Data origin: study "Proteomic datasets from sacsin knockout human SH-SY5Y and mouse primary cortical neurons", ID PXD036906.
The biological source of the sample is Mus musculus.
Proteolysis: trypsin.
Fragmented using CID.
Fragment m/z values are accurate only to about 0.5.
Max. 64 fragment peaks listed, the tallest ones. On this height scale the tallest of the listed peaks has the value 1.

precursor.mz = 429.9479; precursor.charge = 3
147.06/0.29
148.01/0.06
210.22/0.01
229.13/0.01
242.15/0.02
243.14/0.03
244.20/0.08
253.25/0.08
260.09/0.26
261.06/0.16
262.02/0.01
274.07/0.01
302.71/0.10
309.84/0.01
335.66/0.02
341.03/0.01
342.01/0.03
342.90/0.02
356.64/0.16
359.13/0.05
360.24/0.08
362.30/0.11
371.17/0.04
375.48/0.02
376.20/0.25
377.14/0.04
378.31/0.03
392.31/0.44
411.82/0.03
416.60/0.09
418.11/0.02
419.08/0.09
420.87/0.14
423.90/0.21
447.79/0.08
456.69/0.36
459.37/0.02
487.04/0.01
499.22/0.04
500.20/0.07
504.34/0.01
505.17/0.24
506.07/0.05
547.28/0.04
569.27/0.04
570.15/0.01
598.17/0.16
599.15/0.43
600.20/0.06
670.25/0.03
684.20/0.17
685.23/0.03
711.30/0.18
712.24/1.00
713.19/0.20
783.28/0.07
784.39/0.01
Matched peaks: {"392.31": "b(5)^2", "456.69": "b(6)^2", "376.20": "y(1)", "505.17": "y(2)", "423.90": "precursor-18^3", "684.20": "b(4)", "302.71": "y(3)^2", "416.60": "y(5)^2", "253.25": "y(2)^2", "360.24": "y(4)^2", "447.79": "b(6)-18^2", "783.28": "b(5)", "359.13": "y(1)-17", "506.07": "y(2) isotope", "569.27": "b(3)", "377.14": "y(1) isotope", "685.23": "b(4) isotope", "784.39": "b(5) isotope", "570.15": "b(3) isotope"}
First choice: (tmt)-LILDVEK(tmt), almost certain, 98%
Modifications: a TMT 6/10/11-plex tag on the N-terminus and a TMT 6/10/11-plex tag on K7
Elemental formula: C54[13C]8H108N10[15N]2O16
Calculated mass: 1286.8215 Da
Mass error: +0.3 ppm
Matched intensity: 38%